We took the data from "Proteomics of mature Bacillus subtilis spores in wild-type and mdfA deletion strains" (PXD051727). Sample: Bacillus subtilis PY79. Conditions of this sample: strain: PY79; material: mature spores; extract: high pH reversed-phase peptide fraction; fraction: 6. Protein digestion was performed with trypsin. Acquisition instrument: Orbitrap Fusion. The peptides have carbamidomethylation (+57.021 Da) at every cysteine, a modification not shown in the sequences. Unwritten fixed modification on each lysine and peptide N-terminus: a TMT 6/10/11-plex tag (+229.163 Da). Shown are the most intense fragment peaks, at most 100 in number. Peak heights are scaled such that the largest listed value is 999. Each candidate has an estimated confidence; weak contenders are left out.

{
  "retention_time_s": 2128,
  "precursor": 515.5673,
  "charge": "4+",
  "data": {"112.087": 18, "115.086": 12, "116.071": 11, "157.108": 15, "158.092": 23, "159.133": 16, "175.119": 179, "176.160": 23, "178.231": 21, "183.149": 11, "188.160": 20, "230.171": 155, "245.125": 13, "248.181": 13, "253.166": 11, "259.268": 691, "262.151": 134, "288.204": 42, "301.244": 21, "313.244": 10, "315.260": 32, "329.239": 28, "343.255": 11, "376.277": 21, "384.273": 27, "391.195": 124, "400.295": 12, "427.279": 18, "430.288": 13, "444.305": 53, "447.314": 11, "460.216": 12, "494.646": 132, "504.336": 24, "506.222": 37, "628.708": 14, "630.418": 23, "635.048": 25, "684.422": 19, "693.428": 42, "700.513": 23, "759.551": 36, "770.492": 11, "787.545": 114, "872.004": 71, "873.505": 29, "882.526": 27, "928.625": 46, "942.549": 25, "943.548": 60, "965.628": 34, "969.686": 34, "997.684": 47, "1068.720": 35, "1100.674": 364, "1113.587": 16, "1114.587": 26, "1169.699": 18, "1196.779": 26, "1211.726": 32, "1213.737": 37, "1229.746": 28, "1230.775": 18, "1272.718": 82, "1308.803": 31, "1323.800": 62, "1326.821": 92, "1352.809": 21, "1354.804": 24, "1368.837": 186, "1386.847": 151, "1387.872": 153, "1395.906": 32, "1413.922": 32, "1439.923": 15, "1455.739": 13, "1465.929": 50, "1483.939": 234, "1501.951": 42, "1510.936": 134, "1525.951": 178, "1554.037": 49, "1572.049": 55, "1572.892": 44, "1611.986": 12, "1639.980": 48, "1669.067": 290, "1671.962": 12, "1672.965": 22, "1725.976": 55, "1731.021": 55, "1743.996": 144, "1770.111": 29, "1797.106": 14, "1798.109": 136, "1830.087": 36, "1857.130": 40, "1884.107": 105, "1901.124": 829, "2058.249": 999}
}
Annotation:
| m/z | ion |
|---|---|
| 175.119 | y1 +R |
| 262.151 | y2 +S |
| 391.195 | y3 +E |
| 506.222 | y4 +D |
| 1272.718 | y9 |
| 1731.021 | y11 +TK |
| 329.239 | b1 +V |
| 430.288 | b2 +T |
| 787.545 | b3 +K |
| 997.684 | b5 +PL |
| 1068.720 | b6 +A |
| 1196.779 | b7 +Q |
| 1554.037 | b8 +K |
| 1669.067 | b9 +D |
| 1798.109 | b10 +E |
| 157.108 | y1-H2O |
| 158.092 | y1-NH3 |
| 245.125 | y2-NH3 |
| 301.244 | a1 |
| 759.551 | a3 |
| 969.686 | a5 |
| 1770.111 | a10 |
| 112.087 | immonium R-NH3 |
| 230.171 | tag ion |
Peptide candidates: {"VTKPLAQKDESR": "99%"}
Formula: C82[13C]12H162N21[15N]3O26; Monoisotopic mass: 2058.2406 Da; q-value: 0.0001; Protein match: Laccase (cotA, P07788); Position in protein: 339-350; Protein's organism: Bacillus subtilis; Precursor neutral mass: 2058.240 Da